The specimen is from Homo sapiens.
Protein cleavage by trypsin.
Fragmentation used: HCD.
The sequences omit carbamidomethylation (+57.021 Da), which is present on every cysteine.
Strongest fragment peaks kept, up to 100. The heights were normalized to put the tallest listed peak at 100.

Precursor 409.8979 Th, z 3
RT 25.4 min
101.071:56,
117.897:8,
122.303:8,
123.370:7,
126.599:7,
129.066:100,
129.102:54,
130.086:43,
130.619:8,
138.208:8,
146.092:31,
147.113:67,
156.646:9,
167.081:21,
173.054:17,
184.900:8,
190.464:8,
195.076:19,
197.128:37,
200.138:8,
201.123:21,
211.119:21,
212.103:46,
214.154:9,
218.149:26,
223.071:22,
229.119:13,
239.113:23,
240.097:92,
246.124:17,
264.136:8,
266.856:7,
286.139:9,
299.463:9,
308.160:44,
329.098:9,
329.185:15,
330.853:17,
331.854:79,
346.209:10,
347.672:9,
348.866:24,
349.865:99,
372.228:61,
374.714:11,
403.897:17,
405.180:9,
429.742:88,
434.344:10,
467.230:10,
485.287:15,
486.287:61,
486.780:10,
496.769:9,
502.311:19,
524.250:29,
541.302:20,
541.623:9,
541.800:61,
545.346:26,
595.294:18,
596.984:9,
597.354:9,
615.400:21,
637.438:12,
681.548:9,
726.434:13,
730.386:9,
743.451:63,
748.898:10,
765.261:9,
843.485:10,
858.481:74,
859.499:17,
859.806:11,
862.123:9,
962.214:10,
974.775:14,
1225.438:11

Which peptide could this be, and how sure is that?
QQLDGALRQAK (0.99)

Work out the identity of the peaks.
101.07 = a1, 129.07 = int GA, 129.10 = y1-18, 130.09 = y1-17, 147.11 = y1, 173.05 = int DG, 200.14 = y2-18, 201.12 = y2-17, 218.15 = y2, 229.12 = int LD, 239.11 = b2-18, 240.10 = b2-17, 286.14 = int LDG, 329.19 = y3-17, 346.21 = y3, 372.23 = y7^2+, 403.90 = p-18^3+, 429.74 = y8^2+, 467.23 = b4-18, 485.29 = y4-17, 486.29 = y9^2+, 496.77 = b9-18^2+, 502.31 = y4, 524.25 = b5-18, 541.30 = y10-18^2+, 541.80 = y10-17^2+, 595.29 = b6-18, 615.40 = y5, 726.43 = y7-17, 743.45 = y7, 858.48 = y8

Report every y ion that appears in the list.
y1, y2, y3, y4, y5, y7, y8 and y9.

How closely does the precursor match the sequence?
Error in ppm: -1.0 (calculated m/z 409.8983).